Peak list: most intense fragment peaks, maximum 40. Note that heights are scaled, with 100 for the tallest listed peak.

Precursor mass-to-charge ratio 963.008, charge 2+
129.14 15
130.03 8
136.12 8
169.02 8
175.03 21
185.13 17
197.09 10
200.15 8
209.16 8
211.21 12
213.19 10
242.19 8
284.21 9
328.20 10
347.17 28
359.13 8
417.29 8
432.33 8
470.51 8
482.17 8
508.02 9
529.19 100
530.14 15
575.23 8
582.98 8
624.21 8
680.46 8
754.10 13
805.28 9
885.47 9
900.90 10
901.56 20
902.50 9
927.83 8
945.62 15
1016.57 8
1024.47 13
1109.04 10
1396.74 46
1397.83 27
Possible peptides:
1. ARGEDPALVDALLAADTAR, fairly confident
Modifications: none; Molecular formula: C81H137N25O29; Bond coverage: 5 of 18; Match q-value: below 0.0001; From protein: Serine--tRNA ligase (serS, A0R638); Location: 20-38; Precursor neutral mass: 1924.001 Da; Order not fixed by the main ion series: A1-D5, P6-V9, A11-D16, T17-A18
Assignments: y1 175.03, y3 347.17, y9 901.56, y10 1016.57, y14 1396.74, b5 529.19, b10 1024.47, b2-NH3 211.21, b7-NH3 680.46, a2 200.15, b5 isotope 530.14, y9 isotope 902.50, y14 isotope 1397.83

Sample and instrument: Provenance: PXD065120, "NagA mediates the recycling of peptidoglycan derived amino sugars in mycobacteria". The origin of the sample is Mycolicibacterium smegmatis. Sample details: material: whole cells; medium: Middlebrook 7H9; time: mid-exponential phase (OD600 0.8); genotype: nagA deletion mutant. The peptides come from proteins digested with trypsin. Note that the instrument was Orbitrap Fusion. MS2 resolution: low (0.5 m/z tolerance).